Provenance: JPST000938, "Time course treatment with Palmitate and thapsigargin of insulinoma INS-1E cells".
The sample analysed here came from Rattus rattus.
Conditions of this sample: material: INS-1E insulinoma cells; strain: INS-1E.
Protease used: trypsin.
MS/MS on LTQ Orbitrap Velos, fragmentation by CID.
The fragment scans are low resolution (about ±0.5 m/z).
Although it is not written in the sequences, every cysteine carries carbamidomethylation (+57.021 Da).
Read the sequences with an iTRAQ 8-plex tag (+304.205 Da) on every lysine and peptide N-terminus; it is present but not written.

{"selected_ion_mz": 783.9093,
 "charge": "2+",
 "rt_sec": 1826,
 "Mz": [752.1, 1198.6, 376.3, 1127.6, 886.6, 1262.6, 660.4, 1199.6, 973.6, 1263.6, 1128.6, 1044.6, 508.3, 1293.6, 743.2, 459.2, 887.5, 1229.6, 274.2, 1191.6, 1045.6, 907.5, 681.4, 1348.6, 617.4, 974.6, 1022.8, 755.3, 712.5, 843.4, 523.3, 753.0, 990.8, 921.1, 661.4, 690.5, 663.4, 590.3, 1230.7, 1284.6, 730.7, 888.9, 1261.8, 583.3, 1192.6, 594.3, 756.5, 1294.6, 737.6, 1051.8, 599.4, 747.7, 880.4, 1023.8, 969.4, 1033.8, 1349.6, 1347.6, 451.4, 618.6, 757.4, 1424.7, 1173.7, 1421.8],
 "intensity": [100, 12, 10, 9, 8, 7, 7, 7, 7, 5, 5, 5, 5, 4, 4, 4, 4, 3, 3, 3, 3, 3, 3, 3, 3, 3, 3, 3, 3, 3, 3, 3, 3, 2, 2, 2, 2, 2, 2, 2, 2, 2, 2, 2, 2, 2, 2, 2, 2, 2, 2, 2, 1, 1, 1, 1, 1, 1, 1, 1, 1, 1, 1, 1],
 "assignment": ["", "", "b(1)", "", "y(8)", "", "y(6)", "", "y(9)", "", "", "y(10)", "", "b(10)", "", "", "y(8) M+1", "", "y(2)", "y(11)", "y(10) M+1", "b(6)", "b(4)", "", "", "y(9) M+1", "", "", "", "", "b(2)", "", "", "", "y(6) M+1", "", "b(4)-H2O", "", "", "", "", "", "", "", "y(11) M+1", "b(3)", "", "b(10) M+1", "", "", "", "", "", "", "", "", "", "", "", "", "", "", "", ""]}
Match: AM[Oxidation]ASPESGLEVR 99%
Mods: oxidation on M2
Molecular formula: C58[13C]7H111N18[15N]O23S
Calculated monoisotopic mass: 1565.8026 Da
Error: +0.9 ppm
Intensity explained: 25%
Cleavages seen: 6 of 11
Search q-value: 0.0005
Protein: Dishevelled segment polarity protein 3 (Dvl3, A0A8I6GKX7)
Measured neutral mass: 1565.804 Da
Order not fixed by the main ion series: P5-E6, S7-E10, V11-R12